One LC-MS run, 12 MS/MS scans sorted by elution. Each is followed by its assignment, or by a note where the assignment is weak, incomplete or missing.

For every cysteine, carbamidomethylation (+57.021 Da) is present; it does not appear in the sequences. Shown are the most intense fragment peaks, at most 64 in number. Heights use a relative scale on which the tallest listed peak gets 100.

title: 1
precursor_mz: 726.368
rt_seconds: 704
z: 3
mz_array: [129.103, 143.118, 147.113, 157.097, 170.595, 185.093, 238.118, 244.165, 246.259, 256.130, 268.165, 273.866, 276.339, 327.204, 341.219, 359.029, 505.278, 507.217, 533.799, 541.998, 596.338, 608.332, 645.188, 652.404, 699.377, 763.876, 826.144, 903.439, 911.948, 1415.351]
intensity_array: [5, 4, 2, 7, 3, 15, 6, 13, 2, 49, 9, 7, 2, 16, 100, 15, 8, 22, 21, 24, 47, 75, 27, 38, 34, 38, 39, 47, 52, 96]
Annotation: y1+ +K 147.113; y2+ +P 244.165; y3+ +P 341.219; y6+ +PSA 596.338; y18++ 911.948; b2+ +SP 185.093; b3+ +A 256.130; y1-H2O+ 129.103; y18-NH3++ 903.439; b3-H2O+ 238.118; a2+ 157.097; internal PAV 268.165
Best match: SPAVAANEEAGKAQEQPSAPPK (fairly high)
Intensity explained: 43%; Cleavages seen: 7 of 21; Source protein: Mitochondrial carrier protein (CHLRE_06g286050v5, A0A2K3DPZ8)

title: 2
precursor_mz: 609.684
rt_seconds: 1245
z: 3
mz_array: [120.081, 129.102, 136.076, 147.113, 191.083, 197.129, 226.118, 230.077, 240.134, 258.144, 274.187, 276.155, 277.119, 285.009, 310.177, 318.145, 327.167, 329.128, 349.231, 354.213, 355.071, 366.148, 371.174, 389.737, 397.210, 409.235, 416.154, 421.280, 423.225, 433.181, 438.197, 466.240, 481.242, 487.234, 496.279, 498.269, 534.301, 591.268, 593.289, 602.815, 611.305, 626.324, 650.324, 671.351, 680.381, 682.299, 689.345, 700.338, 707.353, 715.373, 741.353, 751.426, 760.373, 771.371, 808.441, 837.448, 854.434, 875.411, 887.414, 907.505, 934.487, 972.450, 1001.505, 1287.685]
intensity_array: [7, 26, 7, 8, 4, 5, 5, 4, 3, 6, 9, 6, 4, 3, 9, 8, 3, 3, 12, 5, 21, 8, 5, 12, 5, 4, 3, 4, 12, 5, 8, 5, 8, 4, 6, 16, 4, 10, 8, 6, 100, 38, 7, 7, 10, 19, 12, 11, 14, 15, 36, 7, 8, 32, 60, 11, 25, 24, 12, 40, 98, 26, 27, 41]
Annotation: y1+ +K 147.113; y2+ +Y 310.177; y7+ 837.448; y8+ +P 934.487; y12+ 1287.685; y1-H2O+ 129.102; immonium Y 136.076
Best match: LKLANPGAKPGIEVEYK (fairly high)
Intensity explained: 20%; Cleavages seen: 5 of 16

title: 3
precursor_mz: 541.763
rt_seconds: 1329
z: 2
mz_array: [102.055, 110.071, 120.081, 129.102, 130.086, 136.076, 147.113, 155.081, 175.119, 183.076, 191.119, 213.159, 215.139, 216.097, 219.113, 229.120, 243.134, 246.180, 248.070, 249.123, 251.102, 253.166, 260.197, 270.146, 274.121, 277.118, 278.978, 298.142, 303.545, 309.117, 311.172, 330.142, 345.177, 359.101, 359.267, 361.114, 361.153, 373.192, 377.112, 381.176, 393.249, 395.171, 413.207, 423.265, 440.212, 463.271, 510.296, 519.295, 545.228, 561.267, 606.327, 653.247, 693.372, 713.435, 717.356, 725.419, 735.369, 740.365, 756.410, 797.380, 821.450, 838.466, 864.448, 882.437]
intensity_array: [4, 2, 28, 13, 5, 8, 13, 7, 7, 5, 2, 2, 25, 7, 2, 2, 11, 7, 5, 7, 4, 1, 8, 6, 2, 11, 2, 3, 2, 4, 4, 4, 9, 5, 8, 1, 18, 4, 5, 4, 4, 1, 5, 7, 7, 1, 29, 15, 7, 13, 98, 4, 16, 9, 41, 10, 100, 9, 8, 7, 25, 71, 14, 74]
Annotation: y1+ +K 147.113; y2+ +V 246.180; y3+ +L 359.267; y4+ +C 519.295; y5+ +S 606.327; y6+ +E 735.369; y7+ +F 882.437; y1-H2O+ 129.102; y1-NH3+ 130.086; y6-H2O+ 717.356; b2-H2O+ 183.076; b3-H2O+ 330.142; a1+ 102.055; internal AF-CO 191.119; internal LV 213.159; internal AF 219.113; internal SC 248.070; internal FE-CO 249.123; internal CL 274.121; internal FE 277.118; internal ESC-H2O 359.101; internal SCL 361.153; internal CLV 373.192; internal ESC 377.112; immonium F 120.081
Best match: EAFESCLVK (high)
Intensity explained: 57%; Cleavages seen: 7 of 8; Source protein: CobW C-terminal domain-containing protein (CHLRE_16g692901v5, A0A2K3CSE2)

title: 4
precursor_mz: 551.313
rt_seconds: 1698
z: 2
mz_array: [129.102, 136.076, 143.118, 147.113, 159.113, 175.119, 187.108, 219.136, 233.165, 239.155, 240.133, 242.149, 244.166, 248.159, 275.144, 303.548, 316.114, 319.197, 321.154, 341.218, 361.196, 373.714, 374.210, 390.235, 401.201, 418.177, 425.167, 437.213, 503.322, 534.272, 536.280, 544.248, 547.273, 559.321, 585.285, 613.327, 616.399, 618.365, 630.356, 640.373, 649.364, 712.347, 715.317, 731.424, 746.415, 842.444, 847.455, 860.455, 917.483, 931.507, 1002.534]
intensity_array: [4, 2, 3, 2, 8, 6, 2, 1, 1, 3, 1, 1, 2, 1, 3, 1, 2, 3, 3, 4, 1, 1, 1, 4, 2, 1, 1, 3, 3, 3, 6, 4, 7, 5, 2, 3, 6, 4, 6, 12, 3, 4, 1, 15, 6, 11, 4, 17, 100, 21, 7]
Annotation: y1+ +K 147.113; y3+ +TA 319.197; y4+ +A 390.235; y5+ +L 503.322; y6+ +L 616.399; y7+ +D 731.424; y9+ +AE 931.507; y10+ +A 1002.534; b3+ +VAA 242.149; y1-H2O+ 129.102; a2+ 143.118; internal AED 316.114
Best match: VAAEDLLATAK (high)
Intensity explained: 22%; Cleavages seen: 9 of 10; Source protein: Inositol-1-monophosphatase (CHLRE_02g085900v5, A8I8K4)

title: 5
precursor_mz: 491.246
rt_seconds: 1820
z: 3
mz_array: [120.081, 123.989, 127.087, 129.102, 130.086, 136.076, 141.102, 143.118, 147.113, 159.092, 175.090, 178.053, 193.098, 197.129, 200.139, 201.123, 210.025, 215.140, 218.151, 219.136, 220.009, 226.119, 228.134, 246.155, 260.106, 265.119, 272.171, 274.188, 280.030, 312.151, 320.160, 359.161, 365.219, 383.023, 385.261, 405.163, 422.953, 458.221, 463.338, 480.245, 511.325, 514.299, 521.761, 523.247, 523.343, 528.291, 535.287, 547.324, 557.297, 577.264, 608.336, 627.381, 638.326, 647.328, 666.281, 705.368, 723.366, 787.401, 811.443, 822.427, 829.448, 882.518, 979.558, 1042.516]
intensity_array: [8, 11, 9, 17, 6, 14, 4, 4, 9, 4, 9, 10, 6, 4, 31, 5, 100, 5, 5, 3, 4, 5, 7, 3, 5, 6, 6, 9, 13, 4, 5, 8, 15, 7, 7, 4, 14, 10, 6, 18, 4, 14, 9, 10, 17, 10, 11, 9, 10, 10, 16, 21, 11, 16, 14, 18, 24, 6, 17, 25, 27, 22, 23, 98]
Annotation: y1+ +K 147.113; y2+ +A 218.151; y3+ +F 365.219; y4+ +D 480.245; y5+ +K 608.336; y6+ +D 723.366; y7+ +V 822.427; y9+ +GY 1042.516; y9++ 521.761; b2+ +NI 228.134; y1-H2O+ 129.102; y1-NH3+ 130.086; y2-NH3+ 201.123; y6-H2O+ 705.368; a2+ 200.139; internal AMG 260.106; internal GYV 320.160; internal VDKD 458.221; immonium F 120.081; immonium Y 136.076
Best match: NIAMGYVDKDFAK (high)
Intensity explained: 40%; Cleavages seen: 9 of 12; Source protein: Aminomethyltransferase (CHLRE_03g193750v5, A0A2K3DYI9)

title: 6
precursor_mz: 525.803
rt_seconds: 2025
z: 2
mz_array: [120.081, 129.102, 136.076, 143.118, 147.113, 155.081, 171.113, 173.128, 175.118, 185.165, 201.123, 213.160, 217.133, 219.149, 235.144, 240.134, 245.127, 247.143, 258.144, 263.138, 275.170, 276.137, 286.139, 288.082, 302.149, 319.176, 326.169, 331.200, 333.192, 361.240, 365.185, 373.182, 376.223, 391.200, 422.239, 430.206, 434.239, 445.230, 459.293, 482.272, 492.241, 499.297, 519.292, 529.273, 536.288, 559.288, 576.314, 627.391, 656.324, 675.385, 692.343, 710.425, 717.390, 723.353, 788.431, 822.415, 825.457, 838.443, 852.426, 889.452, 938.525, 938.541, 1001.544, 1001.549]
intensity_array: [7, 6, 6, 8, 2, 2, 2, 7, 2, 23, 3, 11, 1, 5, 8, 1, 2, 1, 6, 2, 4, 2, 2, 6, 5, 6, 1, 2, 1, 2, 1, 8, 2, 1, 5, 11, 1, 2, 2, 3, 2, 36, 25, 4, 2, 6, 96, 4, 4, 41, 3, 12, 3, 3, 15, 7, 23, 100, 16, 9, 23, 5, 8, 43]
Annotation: y1+ +K 147.113; y2+ +Q 275.170; y3+ +F 422.239; y4+ +P 519.292; y5+ +G 576.314; y6+ +V 675.385; y7+ +Y 838.443; b2+ +IV 213.160; b3+ +Y 376.223; y1-H2O+ 129.102; y2-NH3+ 258.144; y5-NH3+ 559.288; a2+ 185.165; internal GP 155.081; internal PF-CO 217.133; internal VY-CO 235.144; internal PF 245.127; internal VY 263.138; internal GPF 302.149; internal GPFQ 430.206; immonium F 120.081; immonium Y 136.076
Best match: IVYVGPFQK (high)
Intensity explained: 56%; Cleavages seen: 7 of 8; Source protein: Polyadenylate-binding protein (CHLRE_01g039300v5, A0A2K3E7A5)

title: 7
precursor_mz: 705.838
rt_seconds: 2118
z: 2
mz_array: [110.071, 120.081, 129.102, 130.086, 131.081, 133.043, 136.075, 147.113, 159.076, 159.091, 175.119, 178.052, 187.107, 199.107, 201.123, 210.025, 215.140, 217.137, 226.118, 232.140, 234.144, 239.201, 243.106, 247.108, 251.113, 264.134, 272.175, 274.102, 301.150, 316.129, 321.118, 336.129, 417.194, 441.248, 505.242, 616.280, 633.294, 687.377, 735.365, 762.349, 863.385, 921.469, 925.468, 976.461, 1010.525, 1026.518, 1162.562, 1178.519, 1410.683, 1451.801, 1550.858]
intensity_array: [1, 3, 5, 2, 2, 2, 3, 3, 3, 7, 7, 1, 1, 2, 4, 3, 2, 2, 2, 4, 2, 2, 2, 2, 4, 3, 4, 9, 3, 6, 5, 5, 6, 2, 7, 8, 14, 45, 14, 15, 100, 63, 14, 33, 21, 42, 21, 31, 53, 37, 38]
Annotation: y1+ +R 175.119; y6+ 633.294; y7+ +E 762.349; y8+ +T 863.385; y9+ +I 976.461; y10+ +W 1162.562; y6-NH3+ 616.280; b3-H2O+ 417.194; immonium F 120.081; immonium W 159.091
Best match: FTWITEGGQSER (high)
Intensity explained: 32%; Cleavages seen: 6 of 11; Source protein: Uncharacterized protein (CHLRE_16g657550v5, A0A2K3CTA4)

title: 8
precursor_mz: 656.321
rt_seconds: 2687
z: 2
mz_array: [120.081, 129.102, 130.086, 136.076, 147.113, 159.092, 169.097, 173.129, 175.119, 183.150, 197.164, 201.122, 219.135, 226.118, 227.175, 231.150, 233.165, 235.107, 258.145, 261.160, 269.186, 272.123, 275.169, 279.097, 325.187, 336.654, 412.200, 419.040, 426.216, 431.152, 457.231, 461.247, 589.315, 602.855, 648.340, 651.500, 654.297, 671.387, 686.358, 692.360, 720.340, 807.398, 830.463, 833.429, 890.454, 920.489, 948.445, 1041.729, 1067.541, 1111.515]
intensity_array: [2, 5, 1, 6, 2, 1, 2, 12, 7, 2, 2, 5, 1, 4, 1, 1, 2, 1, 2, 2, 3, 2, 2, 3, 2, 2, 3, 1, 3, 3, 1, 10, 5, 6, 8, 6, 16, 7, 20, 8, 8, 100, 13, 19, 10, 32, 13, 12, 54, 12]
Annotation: y1+ +K 147.113; y2+ +Q 275.169; y3+ +W 461.247; y4+ +Q 589.315; y5+ +P 686.358; y6+ +F 833.429; y7+ +D 948.445; y8+ +Y 1111.515; b2+ +TV 201.122; y1-H2O+ 129.102; y1-NH3+ 130.086; y2-NH3+ 258.145; a2+ 173.129; immonium F 120.081; immonium Y 136.076; immonium W 159.092
Best match: TVYDFPQWQK (high)
Intensity explained: 26%; Cleavages seen: 8 of 9

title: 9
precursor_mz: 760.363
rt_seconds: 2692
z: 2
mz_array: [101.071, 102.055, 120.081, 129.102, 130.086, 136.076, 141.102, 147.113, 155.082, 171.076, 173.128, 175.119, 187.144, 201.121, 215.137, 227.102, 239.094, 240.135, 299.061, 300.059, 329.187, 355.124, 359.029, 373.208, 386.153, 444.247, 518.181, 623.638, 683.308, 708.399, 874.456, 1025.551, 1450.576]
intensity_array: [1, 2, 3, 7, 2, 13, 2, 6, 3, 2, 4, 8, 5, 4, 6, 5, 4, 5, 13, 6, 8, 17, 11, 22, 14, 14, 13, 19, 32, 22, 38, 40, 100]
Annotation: y1+ +K 147.113; y3+ +PE 373.208; y4+ +A 444.247; y8+ 874.456; b4+ 355.124; b5+ +Y 518.181; y1-H2O+ 129.102; y1-NH3+ 130.086; a2+ 155.082; immonium Q 101.071; immonium E 102.055; immonium Y 136.076
Best match: (pyro)-QADGYQMSLVAPEK (fairly high)
Intensity explained: 31%; Cleavages seen: 6 of 13; Source protein: Dynamin-related GTPase (CHLRE_02g079550v5, A0A2K3E0G2)

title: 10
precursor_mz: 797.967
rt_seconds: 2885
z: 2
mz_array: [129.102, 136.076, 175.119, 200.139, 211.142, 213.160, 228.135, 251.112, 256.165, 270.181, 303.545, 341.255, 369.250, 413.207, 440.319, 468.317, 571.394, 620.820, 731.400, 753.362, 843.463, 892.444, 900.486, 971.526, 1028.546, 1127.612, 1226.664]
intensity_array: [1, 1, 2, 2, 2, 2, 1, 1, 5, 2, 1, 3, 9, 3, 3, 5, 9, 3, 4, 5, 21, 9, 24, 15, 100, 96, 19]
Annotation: y1+ +R 175.119; y9+ 843.463; y10+ +G 900.486; y11+ +A 971.526; y12+ +G 1028.546; y13+ +V 1127.612; b3+ +VGV 256.165; b4+ +L 369.250; b5+ +V 468.317; a2+ 129.102; a4+ 341.255; a5+ 440.319; internal VL 213.160; internal VGA 228.135; internal GVL 270.181
Best match: VGVLVVGAGPTGLGAATR (fairly high)
Intensity explained: 83%; Cleavages seen: 8 of 17; Source protein: Adrenodoxin reductase (EZY10, A2PZC1)

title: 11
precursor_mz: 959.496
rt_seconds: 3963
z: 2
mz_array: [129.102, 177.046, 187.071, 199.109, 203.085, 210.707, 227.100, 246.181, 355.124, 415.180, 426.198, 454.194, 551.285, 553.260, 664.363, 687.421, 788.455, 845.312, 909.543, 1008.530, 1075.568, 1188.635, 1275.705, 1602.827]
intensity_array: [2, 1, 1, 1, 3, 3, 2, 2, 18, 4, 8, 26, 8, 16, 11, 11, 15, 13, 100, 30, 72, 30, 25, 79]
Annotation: y6+ 687.421; y7+ +T 788.455; y10+ +GTE 1075.568; y11+ +L 1188.635; y12+ +S 1275.705; y15+ +PTE 1602.827; b2+ +MA 203.085; internal PT 199.109; internal PTES 415.180
Best match: MAIPTESLGTETLLNTAR (fairly high)
Intensity explained: 50%; Cleavages seen: 7 of 17; Source protein: T-complex protein 1 subunit alpha (CHLRE_10g439100v5, A8IIP9)

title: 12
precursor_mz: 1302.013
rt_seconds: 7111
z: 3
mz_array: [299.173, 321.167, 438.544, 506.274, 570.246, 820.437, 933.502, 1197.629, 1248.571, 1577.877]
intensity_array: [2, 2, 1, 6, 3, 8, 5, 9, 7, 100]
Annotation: y4+ 506.274; y7+ +SNL 820.437; y10+ +TYL 1197.629; y14+ 1577.877; b3+ +AQV 299.173
Best match: AQVISPVNGDPFVGM(ox)LETPVTSAPIVATYLSNLPAYR (low)

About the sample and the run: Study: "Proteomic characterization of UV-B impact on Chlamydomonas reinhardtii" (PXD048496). Taxonomy: Chlamydomonas reinhardtii. Cells disrupted with glass beads; membrane-enriched pellet solubilized in SDS/Laemmli, stacked in NuPAGE gel, in-gel trypsin digestion; nanoLC-MS/MS on a C18 column with 120-min gradient, Q Exactive HF, label-free. Recorded for this sample: material: cells, membrane-enriched pellet; treatment: UV-B; time: 16 h; medium: High Salt Medium. The peptides result from digestion with trypsin. The measurements were made on Q Exactive HF.